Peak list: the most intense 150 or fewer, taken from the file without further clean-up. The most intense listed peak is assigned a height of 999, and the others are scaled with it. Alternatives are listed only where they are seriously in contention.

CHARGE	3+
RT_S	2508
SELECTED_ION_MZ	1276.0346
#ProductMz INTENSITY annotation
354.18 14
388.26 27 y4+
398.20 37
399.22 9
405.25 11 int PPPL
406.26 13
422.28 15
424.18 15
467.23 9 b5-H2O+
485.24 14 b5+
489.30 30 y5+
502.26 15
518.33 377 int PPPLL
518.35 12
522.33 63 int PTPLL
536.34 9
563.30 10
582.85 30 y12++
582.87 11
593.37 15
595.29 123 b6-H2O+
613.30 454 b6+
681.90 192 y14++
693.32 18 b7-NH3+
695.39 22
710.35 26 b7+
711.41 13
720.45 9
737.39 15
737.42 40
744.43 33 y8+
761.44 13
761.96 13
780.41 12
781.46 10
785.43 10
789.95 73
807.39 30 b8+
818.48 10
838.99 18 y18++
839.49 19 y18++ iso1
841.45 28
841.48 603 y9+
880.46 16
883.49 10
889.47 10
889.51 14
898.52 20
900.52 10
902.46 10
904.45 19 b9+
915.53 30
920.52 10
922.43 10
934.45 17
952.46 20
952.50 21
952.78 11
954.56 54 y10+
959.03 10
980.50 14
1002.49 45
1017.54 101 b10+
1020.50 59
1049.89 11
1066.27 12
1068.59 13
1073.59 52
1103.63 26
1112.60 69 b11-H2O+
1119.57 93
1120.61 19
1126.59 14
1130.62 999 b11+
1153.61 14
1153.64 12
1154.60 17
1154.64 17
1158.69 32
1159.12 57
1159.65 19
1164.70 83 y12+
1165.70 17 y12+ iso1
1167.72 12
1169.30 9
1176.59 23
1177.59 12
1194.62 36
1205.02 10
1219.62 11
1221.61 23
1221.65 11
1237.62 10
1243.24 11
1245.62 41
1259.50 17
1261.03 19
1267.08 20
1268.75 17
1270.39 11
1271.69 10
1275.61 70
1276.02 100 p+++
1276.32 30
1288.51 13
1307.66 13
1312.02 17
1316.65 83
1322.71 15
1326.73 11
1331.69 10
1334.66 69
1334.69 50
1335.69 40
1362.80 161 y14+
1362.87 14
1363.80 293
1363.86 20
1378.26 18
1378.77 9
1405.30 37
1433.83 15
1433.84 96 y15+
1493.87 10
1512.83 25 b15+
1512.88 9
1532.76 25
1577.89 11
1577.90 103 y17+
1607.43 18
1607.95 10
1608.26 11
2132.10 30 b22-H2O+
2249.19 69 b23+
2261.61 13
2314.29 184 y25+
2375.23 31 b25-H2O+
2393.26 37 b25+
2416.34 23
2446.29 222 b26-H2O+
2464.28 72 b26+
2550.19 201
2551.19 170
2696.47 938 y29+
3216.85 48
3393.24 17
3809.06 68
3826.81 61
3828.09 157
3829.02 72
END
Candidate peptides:
1. (+57.02)-ASPATQPPPLLPPSTPGPDATVVGSAPTPLLPPSATAAVK | unlikely, 35%

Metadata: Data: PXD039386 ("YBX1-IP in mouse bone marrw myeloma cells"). The sample is from Mus musculus. Proteins were cut into peptides with trypsin. The instrument in this experiment was Q Exactive HF; ions were fragmented by CID.